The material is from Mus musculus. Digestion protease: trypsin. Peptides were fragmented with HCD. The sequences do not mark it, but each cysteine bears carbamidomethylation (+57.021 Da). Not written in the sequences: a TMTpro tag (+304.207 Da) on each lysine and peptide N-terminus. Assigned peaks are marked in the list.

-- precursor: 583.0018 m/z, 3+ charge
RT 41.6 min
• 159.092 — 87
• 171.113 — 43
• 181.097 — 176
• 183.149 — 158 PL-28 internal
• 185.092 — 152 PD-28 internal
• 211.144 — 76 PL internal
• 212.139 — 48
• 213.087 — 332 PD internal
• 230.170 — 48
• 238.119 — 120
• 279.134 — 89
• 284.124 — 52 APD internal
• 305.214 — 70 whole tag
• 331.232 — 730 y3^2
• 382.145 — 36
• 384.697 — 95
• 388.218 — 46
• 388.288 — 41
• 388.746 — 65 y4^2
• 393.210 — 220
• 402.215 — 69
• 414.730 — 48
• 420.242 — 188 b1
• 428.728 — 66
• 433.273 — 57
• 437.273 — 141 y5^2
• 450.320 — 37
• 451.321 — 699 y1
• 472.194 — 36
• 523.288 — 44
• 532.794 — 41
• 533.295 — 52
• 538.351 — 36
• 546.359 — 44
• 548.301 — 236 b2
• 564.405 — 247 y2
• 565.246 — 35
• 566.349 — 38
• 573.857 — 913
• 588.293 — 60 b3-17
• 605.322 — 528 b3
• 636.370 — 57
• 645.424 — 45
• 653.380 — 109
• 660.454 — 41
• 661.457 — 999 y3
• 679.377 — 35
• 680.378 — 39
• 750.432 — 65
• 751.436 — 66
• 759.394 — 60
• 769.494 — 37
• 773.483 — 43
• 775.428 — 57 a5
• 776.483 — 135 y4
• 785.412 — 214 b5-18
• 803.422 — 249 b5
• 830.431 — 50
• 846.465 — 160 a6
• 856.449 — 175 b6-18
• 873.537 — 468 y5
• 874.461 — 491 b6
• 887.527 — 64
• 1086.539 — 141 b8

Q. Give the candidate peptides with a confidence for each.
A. DQGPTAPDPLK
Estimated confidence: very strong, 99%